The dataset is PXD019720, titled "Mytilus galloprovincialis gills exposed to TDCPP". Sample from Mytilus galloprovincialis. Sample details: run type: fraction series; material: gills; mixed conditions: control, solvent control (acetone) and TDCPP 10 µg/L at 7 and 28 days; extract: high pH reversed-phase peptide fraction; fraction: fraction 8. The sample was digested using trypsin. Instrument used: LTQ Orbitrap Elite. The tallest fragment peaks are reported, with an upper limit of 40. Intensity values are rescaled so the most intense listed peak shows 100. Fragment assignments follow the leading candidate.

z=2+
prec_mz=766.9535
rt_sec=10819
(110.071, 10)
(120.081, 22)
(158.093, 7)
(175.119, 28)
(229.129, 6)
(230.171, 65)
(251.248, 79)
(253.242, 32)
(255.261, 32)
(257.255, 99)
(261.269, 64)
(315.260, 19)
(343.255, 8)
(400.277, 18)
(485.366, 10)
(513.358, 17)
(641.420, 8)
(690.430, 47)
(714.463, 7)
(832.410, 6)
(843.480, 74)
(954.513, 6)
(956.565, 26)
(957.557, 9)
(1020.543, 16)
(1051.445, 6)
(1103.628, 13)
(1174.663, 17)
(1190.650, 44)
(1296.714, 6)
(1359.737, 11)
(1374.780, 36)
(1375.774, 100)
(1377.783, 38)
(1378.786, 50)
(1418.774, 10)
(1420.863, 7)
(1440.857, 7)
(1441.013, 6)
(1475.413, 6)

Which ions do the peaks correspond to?
Imm-F 120.081 | y1-NH3 158.093 | y1 175.119 | y2-NH3 229.129 | intact tag 230.171 | a1 315.260 | b1 343.255 | b2 400.277 | a3 485.366 | b3 513.358 | b4 641.420 | y6 690.430 | b6 843.480 | b7 956.565 | y9 1020.543 | b8 1103.628 | b9 1174.663 | y11 1190.650

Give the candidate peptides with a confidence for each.
(+229.16)-LGIQSDLFALAR (confident)

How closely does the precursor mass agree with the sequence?
Calc. m/z 766.9535, error 0.0 ppm.